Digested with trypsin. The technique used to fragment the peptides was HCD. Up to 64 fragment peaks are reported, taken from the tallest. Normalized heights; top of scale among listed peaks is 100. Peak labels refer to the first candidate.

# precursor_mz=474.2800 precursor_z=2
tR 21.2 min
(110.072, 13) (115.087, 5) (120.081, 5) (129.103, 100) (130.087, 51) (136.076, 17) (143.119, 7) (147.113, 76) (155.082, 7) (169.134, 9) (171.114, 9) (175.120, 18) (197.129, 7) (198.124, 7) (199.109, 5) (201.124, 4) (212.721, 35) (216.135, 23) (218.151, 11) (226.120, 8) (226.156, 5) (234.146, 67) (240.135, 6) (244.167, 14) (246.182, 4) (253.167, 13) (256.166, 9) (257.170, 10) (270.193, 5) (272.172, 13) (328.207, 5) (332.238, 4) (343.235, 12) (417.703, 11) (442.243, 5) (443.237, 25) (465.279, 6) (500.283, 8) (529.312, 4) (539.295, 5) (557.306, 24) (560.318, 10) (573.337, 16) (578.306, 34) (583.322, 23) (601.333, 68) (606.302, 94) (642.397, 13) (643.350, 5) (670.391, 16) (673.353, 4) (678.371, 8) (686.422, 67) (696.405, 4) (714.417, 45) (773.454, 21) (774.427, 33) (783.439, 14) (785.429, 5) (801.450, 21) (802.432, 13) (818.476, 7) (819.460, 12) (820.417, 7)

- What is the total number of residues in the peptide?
  8 amino acid residues.

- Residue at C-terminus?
  K, lysine.

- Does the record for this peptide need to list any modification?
  No.

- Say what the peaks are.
  147.113 -> y1, 234.146 -> y2, 678.371 -> y6, 270.193 -> b2, 500.283 -> b4, 601.333 -> b5, 714.417 -> b6, 801.450 -> b7, 129.103 -> y1-18, 130.087 -> y1-17, 216.135 -> y2-18, 253.167 -> b2-17, 583.322 -> b5-18, 696.405 -> b6-18, 783.439 -> b7-18, 573.337 -> a5, 686.422 -> a6, 773.454 -> a7, 465.279 -> p-18^2

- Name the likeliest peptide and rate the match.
  1. LRETTISK 99%

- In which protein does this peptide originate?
  WD repeat-containing protein 3 (WDR3, Q9UNX4, Homo sapiens), residues 880 to 887.

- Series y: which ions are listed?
  y1, y2 and y6.

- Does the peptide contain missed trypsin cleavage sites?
  It contains 1, located after R2.